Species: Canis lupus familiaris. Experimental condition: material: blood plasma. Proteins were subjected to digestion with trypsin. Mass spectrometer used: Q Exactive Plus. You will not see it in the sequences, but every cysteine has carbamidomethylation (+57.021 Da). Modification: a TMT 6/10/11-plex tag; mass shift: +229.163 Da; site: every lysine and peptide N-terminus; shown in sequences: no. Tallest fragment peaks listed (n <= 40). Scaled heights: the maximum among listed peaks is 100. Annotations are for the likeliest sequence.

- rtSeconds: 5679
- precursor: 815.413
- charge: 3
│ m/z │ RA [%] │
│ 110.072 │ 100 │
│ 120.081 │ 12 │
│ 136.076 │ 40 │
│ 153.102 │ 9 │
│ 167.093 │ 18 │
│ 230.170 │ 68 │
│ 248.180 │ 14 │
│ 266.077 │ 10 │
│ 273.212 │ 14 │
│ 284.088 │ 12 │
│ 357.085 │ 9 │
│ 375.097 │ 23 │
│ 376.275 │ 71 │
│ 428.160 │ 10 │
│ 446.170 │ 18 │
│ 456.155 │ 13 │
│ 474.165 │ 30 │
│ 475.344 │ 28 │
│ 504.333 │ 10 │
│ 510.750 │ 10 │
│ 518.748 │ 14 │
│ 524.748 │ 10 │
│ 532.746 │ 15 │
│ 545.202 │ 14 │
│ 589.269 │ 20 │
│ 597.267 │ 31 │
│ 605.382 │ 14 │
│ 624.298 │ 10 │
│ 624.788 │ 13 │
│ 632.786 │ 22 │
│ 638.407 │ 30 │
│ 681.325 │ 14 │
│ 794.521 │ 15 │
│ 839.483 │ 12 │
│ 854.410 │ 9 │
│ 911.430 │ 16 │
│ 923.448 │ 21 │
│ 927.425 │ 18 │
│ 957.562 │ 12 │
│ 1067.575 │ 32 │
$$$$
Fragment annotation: Imm-H = 110.072; Imm-F = 120.081; intact tag = 230.170; y1 = 376.275; y2 = 504.333; b7 2+ = 524.748; b8 2+ = 589.269; y3 = 605.382; b3 = 624.298; b9 2+ = 624.788; b10 2+ = 681.325; y5 = 839.483; b5 = 854.410; b6 = 911.430
Match: FSCMVGHEALPM[Oxidation]SFTQK (0.80) / FSCM[Oxidation]VGHEALPMSFTQK (0.15)
The fragments leave the site open.
Observed mass: 2443.217 Da